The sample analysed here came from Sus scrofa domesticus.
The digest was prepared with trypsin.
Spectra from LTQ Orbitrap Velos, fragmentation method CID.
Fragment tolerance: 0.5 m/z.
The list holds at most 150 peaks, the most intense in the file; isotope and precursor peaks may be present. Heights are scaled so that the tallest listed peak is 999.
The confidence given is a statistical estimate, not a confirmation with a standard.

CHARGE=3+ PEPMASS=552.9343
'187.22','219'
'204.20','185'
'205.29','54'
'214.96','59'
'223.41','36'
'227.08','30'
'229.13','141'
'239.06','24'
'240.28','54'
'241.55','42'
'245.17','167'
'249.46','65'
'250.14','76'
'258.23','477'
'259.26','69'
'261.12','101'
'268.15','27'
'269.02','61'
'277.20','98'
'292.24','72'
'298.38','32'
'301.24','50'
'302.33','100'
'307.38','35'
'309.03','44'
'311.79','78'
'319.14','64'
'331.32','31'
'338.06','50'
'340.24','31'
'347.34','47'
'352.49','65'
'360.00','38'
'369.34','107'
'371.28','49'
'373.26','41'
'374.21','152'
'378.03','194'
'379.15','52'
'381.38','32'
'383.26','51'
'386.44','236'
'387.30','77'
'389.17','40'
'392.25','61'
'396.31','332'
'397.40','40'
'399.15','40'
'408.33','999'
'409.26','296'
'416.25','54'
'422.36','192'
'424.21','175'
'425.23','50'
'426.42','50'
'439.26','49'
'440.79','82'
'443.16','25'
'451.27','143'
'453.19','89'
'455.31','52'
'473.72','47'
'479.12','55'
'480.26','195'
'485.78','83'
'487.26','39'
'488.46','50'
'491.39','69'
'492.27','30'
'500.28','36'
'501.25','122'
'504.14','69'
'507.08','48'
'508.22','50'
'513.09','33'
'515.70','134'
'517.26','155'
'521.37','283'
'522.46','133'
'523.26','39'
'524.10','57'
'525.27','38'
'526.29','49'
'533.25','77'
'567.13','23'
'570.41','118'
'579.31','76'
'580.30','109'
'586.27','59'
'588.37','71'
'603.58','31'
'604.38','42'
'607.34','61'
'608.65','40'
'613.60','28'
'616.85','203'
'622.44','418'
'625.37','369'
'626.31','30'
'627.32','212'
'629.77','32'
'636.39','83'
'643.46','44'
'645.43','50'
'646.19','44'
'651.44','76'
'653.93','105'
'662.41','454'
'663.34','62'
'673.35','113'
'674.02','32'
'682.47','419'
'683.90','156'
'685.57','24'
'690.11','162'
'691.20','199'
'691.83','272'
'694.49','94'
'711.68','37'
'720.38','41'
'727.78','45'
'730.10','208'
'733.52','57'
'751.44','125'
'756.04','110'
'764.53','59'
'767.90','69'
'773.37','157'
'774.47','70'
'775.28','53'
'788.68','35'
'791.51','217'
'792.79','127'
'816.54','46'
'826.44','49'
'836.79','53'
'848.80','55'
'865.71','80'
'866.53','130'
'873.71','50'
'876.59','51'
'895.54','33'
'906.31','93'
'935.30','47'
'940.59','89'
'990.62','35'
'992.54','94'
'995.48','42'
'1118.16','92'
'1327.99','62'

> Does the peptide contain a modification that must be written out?
Negative.

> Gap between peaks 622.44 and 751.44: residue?
Difference 129.00, in line with glutamate (E) (residue mass 129.04).

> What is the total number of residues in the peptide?
The peptide is 14 residues long.

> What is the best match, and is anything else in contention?
AWQYLEDETLGFGK [99%]

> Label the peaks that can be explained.
y2-NH3 at 187.22 | y2 at 204.20 | b2 at 258.23 | b6 2+ at 396.31 | y4 at 408.33 | y4 iso1 at 409.26 | y5 at 521.37 | y5 iso1 at 522.46 | y6-H2O at 604.38 | y6 at 622.44 | b10 2+ at 625.37 | y11 2+ at 636.39 | b11 2+ at 653.93 | b5 at 662.41 | b5 iso1 at 663.34 | y7 at 751.44 | b13 2+ at 756.04 | b6-H2O at 773.37 | b6 at 791.51 | y8 at 866.53 | y9 at 995.48